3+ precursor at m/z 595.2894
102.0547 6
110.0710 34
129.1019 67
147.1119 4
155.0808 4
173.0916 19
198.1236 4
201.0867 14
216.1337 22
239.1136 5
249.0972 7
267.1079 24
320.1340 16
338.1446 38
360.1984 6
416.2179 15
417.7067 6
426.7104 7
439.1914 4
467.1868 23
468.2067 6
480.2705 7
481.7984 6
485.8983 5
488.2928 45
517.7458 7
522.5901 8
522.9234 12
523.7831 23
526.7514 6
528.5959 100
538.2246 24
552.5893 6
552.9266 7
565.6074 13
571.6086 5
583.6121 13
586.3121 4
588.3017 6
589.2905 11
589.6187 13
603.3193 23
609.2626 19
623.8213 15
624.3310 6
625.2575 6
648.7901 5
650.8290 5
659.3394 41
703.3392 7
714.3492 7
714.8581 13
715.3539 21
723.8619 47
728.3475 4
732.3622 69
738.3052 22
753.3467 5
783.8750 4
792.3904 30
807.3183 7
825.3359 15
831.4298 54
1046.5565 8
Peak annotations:
147.1119  y1 +K
488.2928  y4 +NRA
603.3193  y5 +D
732.3622  y6 +E
831.4298  y7 +V
416.2179  y7^2
480.2705  y8^2 +K
1046.5565  y9 +S
523.7831  y9^2
588.3017  y10^2 +E
623.8213  y11^2 +A
659.3394  y12^2 +A
723.8619  y13^2 +E
792.3904  y14^2 +H
528.5959  y14^3
571.6086  y15^3 +E
201.0867  b2 +AE
338.1446  b3 +H
467.1868  b4 +E
538.2246  b5 +A
609.2626  b6 +A
738.3052  b7 +E
825.3359  b8 +S
526.7514  b10^2 +KV
648.7901  b12^2 +ED
129.1019  y1-H2O
714.3492  y6-H2O
650.8290  y12-NH3^2
714.8581  y13-H2O^2
715.3539  y13-NH3^2
320.1340  b3-H2O
807.3183  b8-H2O
517.7458  b10-H2O^2
173.0916  a2
439.1914  a4
589.2905  p-H2O^3
589.6187  p-NH3^3
198.1236  internal SK-H2O
216.1337  internal SK
239.1136  internal EH-CO
249.0972  internal EH-H2O
267.1079  internal EH
102.0547  immonium E
110.0710  immonium H
Rank 1: AEHEAAESKVEDNRAK (99%)
Chemical formula: C72H118N24O29; Error: -1.8 ppm; Matched intensity: 87%; Cleavages seen: 13 of 15; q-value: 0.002; Source protein: Prisilkin-39-like (LOC103518540, A0A1S3DIT0); Taxon: Diaphorina citri

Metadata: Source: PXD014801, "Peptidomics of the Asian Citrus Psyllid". The sample was taken from Diaphorina citri. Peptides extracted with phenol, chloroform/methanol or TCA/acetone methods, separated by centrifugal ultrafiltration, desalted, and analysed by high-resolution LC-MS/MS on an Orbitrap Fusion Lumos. Protease digestion: not performed. These spectra were measured on Orbitrap Fusion Lumos.